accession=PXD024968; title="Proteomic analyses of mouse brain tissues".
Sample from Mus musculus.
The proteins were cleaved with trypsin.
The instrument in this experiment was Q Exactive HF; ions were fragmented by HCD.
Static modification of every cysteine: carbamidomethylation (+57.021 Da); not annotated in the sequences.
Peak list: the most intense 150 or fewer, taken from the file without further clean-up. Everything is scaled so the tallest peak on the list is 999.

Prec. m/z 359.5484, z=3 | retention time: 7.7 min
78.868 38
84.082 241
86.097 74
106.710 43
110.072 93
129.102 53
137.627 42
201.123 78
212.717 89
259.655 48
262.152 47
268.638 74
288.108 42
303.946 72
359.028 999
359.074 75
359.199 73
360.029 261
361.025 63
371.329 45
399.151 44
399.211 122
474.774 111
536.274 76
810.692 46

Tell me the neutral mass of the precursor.
Applying (m/z − 1.00728) × 3 yields 1075.623 Da.

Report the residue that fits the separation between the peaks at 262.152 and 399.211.
Observed difference: 137.059. Matching residue: histidine (H). Residue mass: 137.059.

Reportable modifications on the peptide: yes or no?
No reportable modification.

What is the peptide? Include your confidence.
KSLLVHHSR
ID confidence: 99%
Lower-ranked matches: none

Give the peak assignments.
mz,ion
262.152,y2
399.211,y3
536.274,y4
268.638,y4 2+
474.774,y8 2+
201.123,internal SL
84.082,Imm-K-NH3
86.097,Imm-L/I
110.072,Imm-H

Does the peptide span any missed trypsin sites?
The number of missed sites is 1: after K1.

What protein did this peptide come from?
Large ribosomal subunit protein uL3-like (Rpl3l, E9PWZ3), residues 349 to 357.

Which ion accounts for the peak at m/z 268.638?
m/z 268.638 is identified as y4 2+, representing the last 4 residues (HHSR), charge 2+.